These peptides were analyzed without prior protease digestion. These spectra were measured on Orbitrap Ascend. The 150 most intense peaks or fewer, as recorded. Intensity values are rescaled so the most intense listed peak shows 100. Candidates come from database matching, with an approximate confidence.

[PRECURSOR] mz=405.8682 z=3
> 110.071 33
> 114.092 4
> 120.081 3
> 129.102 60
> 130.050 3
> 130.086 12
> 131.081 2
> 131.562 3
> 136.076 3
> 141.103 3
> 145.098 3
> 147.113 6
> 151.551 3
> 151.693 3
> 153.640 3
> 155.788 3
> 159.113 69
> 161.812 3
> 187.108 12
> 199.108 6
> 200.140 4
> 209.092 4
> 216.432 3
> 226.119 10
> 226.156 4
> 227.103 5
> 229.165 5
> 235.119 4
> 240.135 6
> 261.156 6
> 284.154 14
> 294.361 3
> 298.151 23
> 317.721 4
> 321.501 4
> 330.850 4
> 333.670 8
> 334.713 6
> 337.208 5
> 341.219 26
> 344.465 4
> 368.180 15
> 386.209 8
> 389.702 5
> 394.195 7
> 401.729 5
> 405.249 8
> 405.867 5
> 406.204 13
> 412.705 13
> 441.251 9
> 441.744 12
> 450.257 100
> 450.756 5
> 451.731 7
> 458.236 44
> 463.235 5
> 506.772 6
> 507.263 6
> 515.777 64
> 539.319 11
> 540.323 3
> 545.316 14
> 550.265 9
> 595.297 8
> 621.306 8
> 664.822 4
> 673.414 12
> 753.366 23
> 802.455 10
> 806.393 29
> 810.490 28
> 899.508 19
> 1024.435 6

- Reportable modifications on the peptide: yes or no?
  No, there is none to report.

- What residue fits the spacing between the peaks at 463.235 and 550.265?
  Observed 87.030, residue mass 87.032, matched to serine (S).

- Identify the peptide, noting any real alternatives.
  * RVSDHASAMNK 99%

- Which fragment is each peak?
  imm H = 110.071; b2-17(2+) = 120.081; y1-18 = 129.102; y1-17 = 130.086; y2(2+) = 131.081; y1 = 147.113; y2 = 261.156; b5(2+) = 298.151; b6(2+) = 333.670; b7-18(2+) = 368.180; prec(3+) = 405.867; b8(2+) = 412.705; b4 = 458.236; y4 = 463.235; y5 = 550.265; b5 = 595.297; y6 = 621.306; b7 = 753.366; b8-18 = 806.393

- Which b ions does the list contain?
  b4, b5, b6, b7 and b8.